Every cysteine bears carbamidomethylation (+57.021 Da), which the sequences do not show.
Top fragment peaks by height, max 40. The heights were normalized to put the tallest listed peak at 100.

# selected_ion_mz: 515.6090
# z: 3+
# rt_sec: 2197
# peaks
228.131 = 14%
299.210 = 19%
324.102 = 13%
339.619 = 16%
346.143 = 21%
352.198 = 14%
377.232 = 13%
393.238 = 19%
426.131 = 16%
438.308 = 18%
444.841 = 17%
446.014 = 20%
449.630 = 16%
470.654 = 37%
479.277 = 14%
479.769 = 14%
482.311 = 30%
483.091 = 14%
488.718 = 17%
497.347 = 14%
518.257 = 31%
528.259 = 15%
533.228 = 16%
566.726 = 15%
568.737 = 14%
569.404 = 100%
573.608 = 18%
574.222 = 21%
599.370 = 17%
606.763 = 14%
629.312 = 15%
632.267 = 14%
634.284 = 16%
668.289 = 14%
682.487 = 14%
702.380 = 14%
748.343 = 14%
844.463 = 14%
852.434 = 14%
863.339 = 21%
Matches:
#1 KTLLLIDDDDDLR | very likely, 90%
Elemental formula: C66H113N17O25
Monoisotopic mass: 1543.8094 Da
Precursor mass error: -2.7 ppm
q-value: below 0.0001
From protein: Two-component response regulator cenR (cenR, A0A0H3CEJ4)
Position in protein: 5-17
Measured neutral mass: 1543.805 Da
Order not fixed by the main ion series: K1-L5, L12-R13
Annotation:
569.404  b_5
518.257  y_4
863.339  y_7
438.308  b_4-H2O
488.718  y_8²⁺
629.312  b_11²⁺
682.487  b_6

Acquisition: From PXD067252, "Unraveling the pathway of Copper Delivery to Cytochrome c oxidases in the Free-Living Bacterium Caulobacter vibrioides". Organism(s): Caulobacter vibrioides NA1000. Experimental condition: strain: NA1000; material: whole cells. Protease for the digest: trypsin. Tandem mass spectra were obtained on timsTOF Pro.